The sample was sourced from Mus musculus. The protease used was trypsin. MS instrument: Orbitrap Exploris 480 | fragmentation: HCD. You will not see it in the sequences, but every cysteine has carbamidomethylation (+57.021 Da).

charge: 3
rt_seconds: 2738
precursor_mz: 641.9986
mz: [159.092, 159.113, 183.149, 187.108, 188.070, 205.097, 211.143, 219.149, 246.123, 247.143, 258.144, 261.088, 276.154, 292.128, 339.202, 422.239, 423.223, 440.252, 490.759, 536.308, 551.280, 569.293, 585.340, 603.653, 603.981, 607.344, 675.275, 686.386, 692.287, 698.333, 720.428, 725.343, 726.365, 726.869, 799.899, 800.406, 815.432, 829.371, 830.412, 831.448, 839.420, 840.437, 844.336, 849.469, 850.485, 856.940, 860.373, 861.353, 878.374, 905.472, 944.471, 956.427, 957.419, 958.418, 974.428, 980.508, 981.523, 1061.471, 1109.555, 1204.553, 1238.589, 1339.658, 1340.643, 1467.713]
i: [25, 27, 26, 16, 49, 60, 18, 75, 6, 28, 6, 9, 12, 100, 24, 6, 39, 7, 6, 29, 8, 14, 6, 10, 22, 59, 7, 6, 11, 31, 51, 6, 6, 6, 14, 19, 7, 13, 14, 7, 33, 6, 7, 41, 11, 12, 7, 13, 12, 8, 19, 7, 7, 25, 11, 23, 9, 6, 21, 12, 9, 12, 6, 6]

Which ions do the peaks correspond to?
a2 at 219.149 | y5 at 607.344 | y6 at 720.428 | y7 at 849.469 | y3 at 423.223 | y14^2+ at 839.420 | int PIQTEE at 698.333 | y4 at 536.308 | b2 at 247.143 | int PI-28 at 183.149 | int PIQ at 339.202 | y8 at 980.508 | y9 at 1109.555 | b8 at 944.471 | int PI at 211.143 | y14-18^2+ at 830.412 | int PIQTE at 569.293 | y11 at 1339.658 | b10 at 1204.553 | y2 at 276.154 | int EM at 261.088 | y10 at 1238.589 | int PIQT at 440.252 | b7 at 815.432 | y12 at 1467.713 | y8^2+ at 490.759 | y12-18^2+ at 725.343 | b5 at 585.340 | b6 at 686.386 | y2-18 at 258.144

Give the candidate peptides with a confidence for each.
{"FVPIQTEEMELAIFEK": "confident"}

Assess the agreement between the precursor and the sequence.
theoretical_mz=641.9973; error=+2.1 ppm.